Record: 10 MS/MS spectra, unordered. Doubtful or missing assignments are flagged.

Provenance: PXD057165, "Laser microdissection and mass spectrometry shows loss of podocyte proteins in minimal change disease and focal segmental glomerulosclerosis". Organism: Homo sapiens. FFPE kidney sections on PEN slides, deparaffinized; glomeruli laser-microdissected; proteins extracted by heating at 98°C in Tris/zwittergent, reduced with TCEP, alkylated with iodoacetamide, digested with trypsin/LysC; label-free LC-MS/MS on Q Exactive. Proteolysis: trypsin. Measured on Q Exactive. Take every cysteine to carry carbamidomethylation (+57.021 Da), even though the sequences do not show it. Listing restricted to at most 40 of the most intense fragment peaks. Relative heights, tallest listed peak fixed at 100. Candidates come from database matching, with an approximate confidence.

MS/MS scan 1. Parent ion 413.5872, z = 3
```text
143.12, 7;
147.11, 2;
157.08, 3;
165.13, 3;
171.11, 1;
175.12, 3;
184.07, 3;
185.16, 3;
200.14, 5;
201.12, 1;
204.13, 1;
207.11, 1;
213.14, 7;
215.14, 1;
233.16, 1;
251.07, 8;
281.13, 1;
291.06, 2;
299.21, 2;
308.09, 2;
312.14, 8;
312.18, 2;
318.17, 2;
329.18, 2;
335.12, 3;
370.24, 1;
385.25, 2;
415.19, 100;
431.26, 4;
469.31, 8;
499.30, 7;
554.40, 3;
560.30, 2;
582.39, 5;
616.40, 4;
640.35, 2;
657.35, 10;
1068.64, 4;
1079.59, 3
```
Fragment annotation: 143.12 (a2) | 147.11 (y1) | 171.11 (b2) | 200.14 (a3) | 204.13 (y2) | 299.21 (internal-VGK(+14.02)) | 318.17 (y3) | 329.18 (y6++) | 370.24 (b4) | 431.26 (y4) | 469.31 (b5) | 554.40 (a6) | 560.30 (y5) | 582.39 (b6) | 657.35 (y6) | 1068.64 (y10)
Best candidate: AVGK(+14.02)VIPELNGK [85%]
Formula: C56H99N15O16
Calculated monoisotopic mass: 1237.7394 Da
Bonds covered: 9 of 11
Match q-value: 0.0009
Protein: Glyceraldehyde-3-phosphate dehydrogenase (GAPDH, P04406)
Species: Homo sapiens

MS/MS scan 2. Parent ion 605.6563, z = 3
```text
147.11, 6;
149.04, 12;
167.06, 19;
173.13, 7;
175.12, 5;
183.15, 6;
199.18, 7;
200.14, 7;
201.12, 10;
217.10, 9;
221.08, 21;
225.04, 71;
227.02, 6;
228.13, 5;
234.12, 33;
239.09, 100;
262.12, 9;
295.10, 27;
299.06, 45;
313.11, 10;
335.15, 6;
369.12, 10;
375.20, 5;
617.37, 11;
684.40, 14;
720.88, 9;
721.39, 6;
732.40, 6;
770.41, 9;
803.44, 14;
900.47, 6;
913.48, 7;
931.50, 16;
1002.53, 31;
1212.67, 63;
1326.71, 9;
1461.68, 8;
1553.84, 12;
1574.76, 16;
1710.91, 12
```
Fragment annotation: 147.11 (y1) | 234.12 (a2) | 262.12 (b2) | 375.20 (b3) | 617.37 (y5) | 720.88 (y13++) | 732.40 (y6) | 803.44 (y7) | 913.48 (y8-H2O) | 931.50 (y8) | 1002.53 (y9) | 1212.67 (y11) | 1326.71 (y12) | 1553.84 (y14)
Best candidate: NFINNPLAQADWAAK(+14.02)K [85%]
Formula: C83H127N23O23
Calculated monoisotopic mass: 1813.9475 Da
Bonds covered: 10 of 15
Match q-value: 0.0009
Protein: Myosin-9 (MYH9, P35579)
Species: Homo sapiens

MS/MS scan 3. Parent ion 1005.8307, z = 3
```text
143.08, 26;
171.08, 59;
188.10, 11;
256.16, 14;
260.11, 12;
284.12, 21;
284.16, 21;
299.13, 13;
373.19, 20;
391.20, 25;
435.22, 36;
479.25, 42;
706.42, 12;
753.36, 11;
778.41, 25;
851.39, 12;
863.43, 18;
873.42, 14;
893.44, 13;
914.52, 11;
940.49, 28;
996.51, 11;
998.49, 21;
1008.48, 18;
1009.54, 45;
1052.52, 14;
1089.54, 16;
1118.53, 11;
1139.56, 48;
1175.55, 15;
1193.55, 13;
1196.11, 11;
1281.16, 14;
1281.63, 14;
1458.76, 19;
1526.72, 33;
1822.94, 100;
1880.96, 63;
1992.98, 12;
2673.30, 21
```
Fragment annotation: 284.12 (internal-GP(+15.99)P(+15.99)) | 706.42 (y6) | 778.41 (y15++) | 863.43 (y17++) | 914.52 (y8) | 940.49 (y19++) | 1008.48 (b11) | 1052.52 (y21-NH3++) | 1118.53 (b12-H2O) | 1175.55 (b13-H2O) | 1193.55 (b13) | 1458.76 (y14) | 1822.94 (y18) | 2673.30 (y27)
Best candidate: GLDGP(+15.99)P(+15.99)GPDGLQGPP(+15.99)GPP(+15.99)GTSSVAHGFLITR [15%] / GLDGPP(+15.99)GP(+15.99)DGLQGPP(+15.99)GPP(+15.99)GTSSVAHGFLITR [15%]
The site of the modification is ambiguous.

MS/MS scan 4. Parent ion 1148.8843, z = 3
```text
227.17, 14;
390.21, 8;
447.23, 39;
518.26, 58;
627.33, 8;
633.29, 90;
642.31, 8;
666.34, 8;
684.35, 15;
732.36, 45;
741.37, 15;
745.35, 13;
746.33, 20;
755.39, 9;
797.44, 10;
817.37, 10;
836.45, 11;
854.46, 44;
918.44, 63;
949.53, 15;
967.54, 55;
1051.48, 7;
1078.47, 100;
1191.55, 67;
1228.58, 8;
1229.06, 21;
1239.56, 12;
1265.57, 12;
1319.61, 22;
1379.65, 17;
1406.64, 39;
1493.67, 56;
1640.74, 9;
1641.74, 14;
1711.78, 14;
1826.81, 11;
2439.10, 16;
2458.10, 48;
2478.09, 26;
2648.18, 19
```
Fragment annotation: 227.17 (b2) | 390.21 (y3) | 447.23 (y4) | 518.26 (y5) | 633.29 (y6) | 666.34 (b6-H2O) | 684.35 (b6) | 732.36 (y7) | 797.44 (b7) | 836.45 (b8-H2O) | 854.46 (b8) | 918.44 (y8) | 949.53 (b9-H2O) | 967.54 (b9) | 1078.47 (y9) | 1191.55 (y10) | 1239.56 (y22++) | 1319.61 (y11) | 1406.64 (y12) | 1493.67 (y13) | 1640.74 (y14) | 1641.74 (y14 M+1) | 1711.78 (y15) | 2478.09 (y22) | 2648.18 (y24)
Best candidate: ILVQDDLGLPNGLTFDAFSSQLCWVDAGTNR and a sodium ion in place of a proton (+21.982 Da), position not fixed by the fragments [90%]
Protein: Nidogen-1 (NID1, P14543)
Species: Homo sapiens

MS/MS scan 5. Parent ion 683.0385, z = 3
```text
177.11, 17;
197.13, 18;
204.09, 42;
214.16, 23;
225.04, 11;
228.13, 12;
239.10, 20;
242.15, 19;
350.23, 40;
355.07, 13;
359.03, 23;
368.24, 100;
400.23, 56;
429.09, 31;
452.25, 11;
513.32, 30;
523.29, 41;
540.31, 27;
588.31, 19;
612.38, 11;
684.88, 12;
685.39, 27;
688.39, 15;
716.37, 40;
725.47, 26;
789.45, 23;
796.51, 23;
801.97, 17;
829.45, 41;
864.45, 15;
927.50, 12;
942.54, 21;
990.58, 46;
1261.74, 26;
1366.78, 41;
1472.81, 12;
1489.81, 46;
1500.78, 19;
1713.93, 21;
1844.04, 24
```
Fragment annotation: 588.31 (y5) | 716.37 (y6) | 829.45 (y7) | 942.54 (y8)
Best candidate: IISSTTTNAN(+0.98)VILQIDNAR isolated at M+2 [25%] / IISSTTTN(+0.98)ANVILQIDNAR isolated at M+2 [25%] / IISSTTTNANVILQIDNAR isolated at M+3 [10%]
A deamidated peptide is hard to tell from a heavier isotope of the unmodified one.

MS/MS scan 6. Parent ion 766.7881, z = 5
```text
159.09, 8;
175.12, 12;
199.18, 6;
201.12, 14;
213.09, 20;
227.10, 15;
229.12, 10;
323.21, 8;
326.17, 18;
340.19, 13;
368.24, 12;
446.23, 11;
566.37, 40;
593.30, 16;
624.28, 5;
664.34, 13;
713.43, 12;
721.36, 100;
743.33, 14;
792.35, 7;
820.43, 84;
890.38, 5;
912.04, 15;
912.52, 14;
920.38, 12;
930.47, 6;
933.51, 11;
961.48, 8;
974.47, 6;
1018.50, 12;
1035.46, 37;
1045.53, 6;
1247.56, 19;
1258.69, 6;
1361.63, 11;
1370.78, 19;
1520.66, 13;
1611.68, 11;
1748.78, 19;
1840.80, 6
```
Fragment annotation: 201.12 (a2) | 229.12 (b2) | 323.21 (internal-PPK) | 326.17 (b3) | 340.19 (internal-PEL) | 566.37 (y5) | 713.43 (y6) | 743.33 (b12++) | 912.04 (y17++) | 920.38 (b15++) | 1370.78 (y13)
Best candidate: VEPKSCDK(+42.01)THTCPPCPAPELLGGPSVFLFPPKPK [30%]

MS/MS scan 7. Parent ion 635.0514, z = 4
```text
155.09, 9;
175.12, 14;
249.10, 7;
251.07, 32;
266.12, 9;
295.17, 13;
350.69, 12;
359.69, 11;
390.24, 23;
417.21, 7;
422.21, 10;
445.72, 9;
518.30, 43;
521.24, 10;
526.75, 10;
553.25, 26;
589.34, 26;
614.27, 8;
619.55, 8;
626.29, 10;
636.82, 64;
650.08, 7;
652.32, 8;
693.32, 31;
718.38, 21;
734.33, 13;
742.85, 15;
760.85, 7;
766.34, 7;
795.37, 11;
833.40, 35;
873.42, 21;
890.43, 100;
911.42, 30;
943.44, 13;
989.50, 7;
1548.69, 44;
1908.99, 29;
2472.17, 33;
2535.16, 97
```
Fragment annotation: 175.12 (y1) | 249.10 (b2-NH3) | 266.12 (b2) | 295.17 (y5++) | 350.69 (y6-H2O++) | 359.69 (y6++) | 390.24 (y3) | 417.21 (y7++) | 422.21 (b4) | 445.72 (y8++) | 518.30 (y4) | 521.24 (b10++) | 553.25 (b5) | 589.34 (y5) | 652.32 (b6) | 693.32 (b13++) | 718.38 (y6) | 766.34 (b14-NH3++) | 833.40 (y7) | 890.43 (y8) | 943.44 (y17++) | 989.50 (y9) | 1548.69 (b14)
Best candidate: HQGVMVGM(+15.99)GQK(+14.02)DSYVGDEAQSKR [75%] / HQGVMVGM(+15.99)GQKD(+14.02)SYVGDEAQSKR [10%]
The site of the modification is ambiguous.

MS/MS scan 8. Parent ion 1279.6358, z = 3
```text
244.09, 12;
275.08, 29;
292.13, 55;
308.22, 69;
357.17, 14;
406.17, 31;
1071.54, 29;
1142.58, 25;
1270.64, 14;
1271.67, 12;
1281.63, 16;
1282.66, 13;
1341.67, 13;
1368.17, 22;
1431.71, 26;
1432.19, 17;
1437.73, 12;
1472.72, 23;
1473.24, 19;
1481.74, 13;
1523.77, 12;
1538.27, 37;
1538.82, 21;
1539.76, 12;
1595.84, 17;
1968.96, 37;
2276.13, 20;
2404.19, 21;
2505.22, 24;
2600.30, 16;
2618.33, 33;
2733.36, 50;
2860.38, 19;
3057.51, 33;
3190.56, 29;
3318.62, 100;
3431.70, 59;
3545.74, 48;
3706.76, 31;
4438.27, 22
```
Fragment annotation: 244.09 (internal-EN) | 275.08 (internal-NC) | 292.13 (y2) | 357.17 (internal-LDQ) | 406.17 (y3) | 1281.63 (b11-NH3) | 1472.72 (b26-H2O++) | 1481.74 (b26++) | 1538.27 (b27++) | 1968.96 (b17) | 2276.13 (b20) | 2404.19 (b21) | 2505.22 (b22) | 2600.30 (b23-H2O) | 2618.33 (b23) | 2733.36 (b24) | 3057.51 (b27-H2O) | 3318.62 (b29) | 3431.70 (b30) | 3545.74 (b31)
Best candidate: TIDDLEEK(+42.01)LAQAKEENVGLHQTLDQTLNELNCI [30%] / TIDDLEEKLAQAK(+42.01)EENVGLHQTLDQTLNELNCI [5%]
The site of the modification is ambiguous.

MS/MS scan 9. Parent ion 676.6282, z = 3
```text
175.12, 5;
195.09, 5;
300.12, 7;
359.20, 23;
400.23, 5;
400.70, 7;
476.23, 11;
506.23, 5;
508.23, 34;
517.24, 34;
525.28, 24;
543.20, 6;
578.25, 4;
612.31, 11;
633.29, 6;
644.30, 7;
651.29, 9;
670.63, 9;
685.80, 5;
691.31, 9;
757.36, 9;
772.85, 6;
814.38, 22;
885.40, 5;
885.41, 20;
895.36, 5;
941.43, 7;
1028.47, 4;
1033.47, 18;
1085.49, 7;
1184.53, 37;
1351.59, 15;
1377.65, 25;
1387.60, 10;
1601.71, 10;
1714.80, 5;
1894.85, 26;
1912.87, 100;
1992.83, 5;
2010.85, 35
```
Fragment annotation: 175.12 (y1) | 359.20 (y3) | 506.23 (b5-NH3) | 525.28 (y5-H3PO4) | 612.31 (y6-H3PO4) | 651.29 (b14-NH3++) | 670.63 (parent-H2O+++) | 691.31 (b7-NH3) | 772.85 (y16-H3PO4++) | 885.40 (b9-NH3) | 895.36 (y8) | 941.43 (y10-H3PO4) | 1028.47 (b11-H2O) | 1085.49 (y12-H3PO4) | 1387.60 (b15-H2O) | 1601.71 (y17-H3PO4) | 1714.80 (y18-H3PO4)
Best candidate: QSLGHGQHGSGSGQSPS(+79.97)PSR [90%] / QSLGHGQHGSGSGQS(+79.97)PSPSR [5%]
The site of the modification is ambiguous.
Formula: C77H123N30O33P
Calculated monoisotopic mass: 2026.8606 Da
Bonds covered: 3 of 19
Protein: Hornerin (HRNR, Q86YZ3)
Species: Homo sapiens

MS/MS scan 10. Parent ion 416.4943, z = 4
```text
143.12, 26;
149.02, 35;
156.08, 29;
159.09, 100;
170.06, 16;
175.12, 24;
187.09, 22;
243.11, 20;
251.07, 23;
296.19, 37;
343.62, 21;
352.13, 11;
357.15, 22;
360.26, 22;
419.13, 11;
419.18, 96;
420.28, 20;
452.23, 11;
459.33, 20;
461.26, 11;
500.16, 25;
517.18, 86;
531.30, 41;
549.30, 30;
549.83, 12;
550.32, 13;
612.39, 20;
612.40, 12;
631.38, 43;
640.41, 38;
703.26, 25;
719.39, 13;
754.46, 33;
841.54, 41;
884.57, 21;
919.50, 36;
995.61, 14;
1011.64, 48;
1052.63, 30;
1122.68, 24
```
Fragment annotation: 360.26 (y3) | 459.33 (y4) | 549.83 (y11++) | 631.38 (y6) | 719.39 (b7) | 919.50 (b9)
Best candidate: IKGEHPGLSIGDVAK(+14.02)K [25%] / IKGEHPGLSIGDVAKK(+14.02) [15%]
The site of the modification is ambiguous.